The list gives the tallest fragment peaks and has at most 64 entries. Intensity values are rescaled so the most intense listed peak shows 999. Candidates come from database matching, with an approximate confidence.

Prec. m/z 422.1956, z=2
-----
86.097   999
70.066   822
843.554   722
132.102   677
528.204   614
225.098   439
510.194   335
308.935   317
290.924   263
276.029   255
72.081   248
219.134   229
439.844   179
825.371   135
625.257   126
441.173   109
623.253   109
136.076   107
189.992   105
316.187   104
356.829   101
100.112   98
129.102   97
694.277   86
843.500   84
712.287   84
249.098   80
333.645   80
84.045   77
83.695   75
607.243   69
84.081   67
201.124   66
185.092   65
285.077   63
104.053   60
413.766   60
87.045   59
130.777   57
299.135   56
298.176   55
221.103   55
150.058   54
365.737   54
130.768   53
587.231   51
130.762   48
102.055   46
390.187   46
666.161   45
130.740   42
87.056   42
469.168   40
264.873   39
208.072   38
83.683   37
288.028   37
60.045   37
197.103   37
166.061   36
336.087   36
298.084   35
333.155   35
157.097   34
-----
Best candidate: SHSESPSL - 99%
Modified residues: none | Precursor mass error: -0.4 ppm | Intensity explained: 54% | From protein: Serine/arginine repetitive matrix protein 2 (SRRM2, Q9UQ35) | Location: 1079-1086 | Taxon: Homo sapiens | Measured neutral mass: 842.377 Da | Order taken from the database: S1-H2, S3-E4
Ions assigned: 60.045 (a1); 70.066 (imm. P); 84.045 (imm. E-H2O); 86.097 (imm. L/I); 102.055 (imm. E); 132.102 (y1); 157.097 (int(SP-CO)); 185.092 (int(SP)); 197.103 (a2); 201.124 (y2-H2O); 219.134 (y2); 225.098 (b2); 298.176 (y3-H2O); 316.187 (y3); 441.173 (b4); 510.194 (b5-H2O); 528.204 (b5); 607.243 (b6-H2O); 625.257 (b6); 694.277 (b7-H2O); 712.287 (b7)

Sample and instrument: The sample was taken from Homo sapiens. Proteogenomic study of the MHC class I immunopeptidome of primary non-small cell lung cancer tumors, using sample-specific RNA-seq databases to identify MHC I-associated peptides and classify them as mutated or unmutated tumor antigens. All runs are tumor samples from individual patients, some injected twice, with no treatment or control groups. Experimental condition: material: lung tumor tissue; clinical group: non-small cell lung carcinoma; extract: MHC class I immunoprecipitation (W6/32), eluted peptides. The peptides were measured without protease digestion. The spectra were recorded on orbitrap.